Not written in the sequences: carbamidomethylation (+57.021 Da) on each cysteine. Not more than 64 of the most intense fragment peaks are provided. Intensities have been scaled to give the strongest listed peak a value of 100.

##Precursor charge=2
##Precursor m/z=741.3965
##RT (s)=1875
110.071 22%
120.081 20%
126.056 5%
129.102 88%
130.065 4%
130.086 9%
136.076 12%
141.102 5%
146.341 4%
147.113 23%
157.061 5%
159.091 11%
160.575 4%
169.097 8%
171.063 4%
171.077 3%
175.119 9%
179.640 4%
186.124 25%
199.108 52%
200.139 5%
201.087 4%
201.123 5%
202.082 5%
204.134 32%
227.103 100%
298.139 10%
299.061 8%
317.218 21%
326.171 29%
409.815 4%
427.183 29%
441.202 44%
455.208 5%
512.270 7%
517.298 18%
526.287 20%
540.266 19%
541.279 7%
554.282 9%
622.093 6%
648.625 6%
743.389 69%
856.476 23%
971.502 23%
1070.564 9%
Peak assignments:
ion	m/z
y1 +K	147.11
y2 +G	204.13
y3 +I	317.22
y5 +AE	517.30
y7 +PE	743.39
y8 +L	856.48
y9 +D	971.50
y10 +V	1070.56
b2 +GK	186.12
y1-18	129.10
y1-17	130.09
b2-17	169.10
int. PEA	298.14
int. PEV	326.17
int. PEAE	427.18
int. PEAEI	540.27
int. PEVDL	554.28
Ranking:
1. GKPEVDLPEAEIGK (firm)
Modified residues: none; Chemical formula: C65H108N16O23; Monoisotopic mass: 1480.7773 Da; Precursor mass error: +0.8 ppm; Explained intensity: 53%; Cleavages seen: 9 of 13; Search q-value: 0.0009; Residues the ladder does not order: G1-K2, P3-E4, P8-E9, A10-E11

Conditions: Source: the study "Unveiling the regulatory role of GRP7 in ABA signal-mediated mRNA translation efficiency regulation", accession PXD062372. The sample analysed here came from Arabidopsis thaliana. Recorded for this sample: material: seedlings, 3 days old; strain: Col-0; genotype: pACTIN2::FLAG-eL18y transgenic; extract: anti-FLAG immunoprecipitate; method: in-gel digest, nanoLC-MS/MS Q Exactive. Peptides were generated by digestion with trypsin. Fragmentation type: HCD.